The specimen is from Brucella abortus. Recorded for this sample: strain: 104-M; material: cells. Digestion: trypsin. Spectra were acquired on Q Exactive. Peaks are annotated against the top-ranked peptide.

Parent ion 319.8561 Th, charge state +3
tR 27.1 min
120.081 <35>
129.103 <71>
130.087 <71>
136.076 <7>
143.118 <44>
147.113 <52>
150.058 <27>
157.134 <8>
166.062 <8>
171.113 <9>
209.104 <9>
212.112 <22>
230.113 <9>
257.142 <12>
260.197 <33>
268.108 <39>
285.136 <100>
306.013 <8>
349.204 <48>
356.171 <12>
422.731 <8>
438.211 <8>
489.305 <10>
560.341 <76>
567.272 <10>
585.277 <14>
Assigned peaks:
mz,ion
120.08,immonium F
129.10,y1-H2O
130.09,y1-NH3
147.11,y1
209.10,internal HA
230.11,internal AGT
257.14,internal FH-CO
260.20,y2
285.14,internal FH
349.20,y7++
356.17,internal FHA
489.31,y5
560.34,y6
Possible peptides: {"LFHAGTALK": 0.99}
Formula: C45H72N12O11; Calculated monoisotopic mass: 956.5444 Da; Precursor error: +2.2 ppm; Backbone bonds with an ion: 5 of 8; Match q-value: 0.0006; Protein match: Phosphoribosylamine--glycine ligase (purD, Q57EV1); Location: 361-369; Organism: Brucella abortus; Measured neutral mass: 956.546 Da; Stretches of unproven order: L1-F2, G5-A7